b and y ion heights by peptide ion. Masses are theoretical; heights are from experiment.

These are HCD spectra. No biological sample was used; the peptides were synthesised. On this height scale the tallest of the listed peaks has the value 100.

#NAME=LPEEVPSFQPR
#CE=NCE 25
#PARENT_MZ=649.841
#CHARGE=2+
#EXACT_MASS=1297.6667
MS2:
peak_mz=211.144; height=9; id=b2
peak_mz=272.172; height=4; id=y2
peak_mz=340.187; height=6; id=b3
peak_mz=366.195; height=4; id=y6++
peak_mz=400.230; height=2; id=y3
peak_mz=415.730; height=1; id=y7++
peak_mz=469.229; height=17; id=b4
peak_mz=547.299; height=1; id=y4
peak_mz=568.298; height=34; id=b5
peak_mz=593.299; height=64; id=y10++
peak_mz=634.331; height=3; id=y5
peak_mz=731.383; height=100; id=y6
peak_mz=830.452; height=11; id=y7
peak_mz=959.495; height=8; id=y8
peak_mz=1088.537; height=11; id=y9
peak_mz=1185.590; height=2; id=y10

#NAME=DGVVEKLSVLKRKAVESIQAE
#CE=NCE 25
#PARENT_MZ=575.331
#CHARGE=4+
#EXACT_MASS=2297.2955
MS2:
peak_mz=148.060; height=31; id=y1
peak_mz=219.098; height=30; id=y2
peak_mz=272.124; height=3; id=b3
peak_mz=520.803; height=10; id=b10++
peak_mz=613.695; height=2; id=b17+++
peak_mz=651.389; height=27; id=b18+++
peak_mz=676.400; height=2; id=y18+++
peak_mz=694.076; height=100; id=b19+++
peak_mz=717.755; height=73; id=b20+++

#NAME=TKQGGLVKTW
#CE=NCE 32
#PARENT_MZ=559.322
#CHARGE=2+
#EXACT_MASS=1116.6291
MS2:
peak_mz=205.097; height=56; id=y1
peak_mz=230.150; height=100; id=b2
peak_mz=306.145; height=76; id=y2
peak_mz=358.208; height=46; id=b3
peak_mz=415.230; height=4; id=b4
peak_mz=434.240; height=58; id=y3
peak_mz=457.277; height=19; id=b9++
peak_mz=508.798; height=21; id=y9++
peak_mz=533.308; height=18; id=y4
peak_mz=585.336; height=12; id=b6
peak_mz=684.404; height=49; id=b7
peak_mz=703.414; height=8; id=y6
peak_mz=760.435; height=52; id=y7
peak_mz=812.499; height=22; id=b8
peak_mz=888.494; height=47; id=y8
peak_mz=913.547; height=7; id=b9